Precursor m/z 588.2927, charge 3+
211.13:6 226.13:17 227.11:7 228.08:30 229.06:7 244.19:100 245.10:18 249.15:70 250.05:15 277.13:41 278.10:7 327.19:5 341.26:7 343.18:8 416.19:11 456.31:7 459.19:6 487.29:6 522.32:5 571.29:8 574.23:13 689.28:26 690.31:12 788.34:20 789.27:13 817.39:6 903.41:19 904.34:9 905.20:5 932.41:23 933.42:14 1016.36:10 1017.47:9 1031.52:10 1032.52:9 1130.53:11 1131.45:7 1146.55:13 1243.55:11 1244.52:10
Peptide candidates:
* YLLNLDVN(+0.98)SAHYDPK (confident, 98%)
Molecular formula: C80H119N19O26 | Calculated mass: 1761.8574 Da | Cleavages seen: 7 of 14 | Neutral mass: 1761.856 Da
Annotation:
244.19: y2
522.32: y4
817.39: y7
932.41: y8
1031.52: y9
1146.55: y10
574.23: y10 2+
277.13: b2
416.19: b7 2+
226.13: y2-H2O
341.26: y3-H2O
487.29: b4-NH3
249.15: a2
933.42: y8 M+1

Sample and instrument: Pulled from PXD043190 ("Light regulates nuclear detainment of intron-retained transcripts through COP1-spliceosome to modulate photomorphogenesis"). The sample was sourced from Arabidopsis thaliana. Immunoprecipitation of tagged DCS proteins, on-bead Lys-C/trypsin digestion, StageTip cleanup; Easy-nLC 1200 with a 35 cm C18 column, 75 min gradient; Orbitrap Eclipse DDA with HCD fragmentation and ion-trap MS2. Sample conditions: genotype: DCS5 overexpression (YFP tag); treatment: immunoprecipitation bait DCS5 (YFP tag). For digestion, trypsin was used. Ions fragmented via HCD. Expect fragment mass errors of up to 0.5 m/z.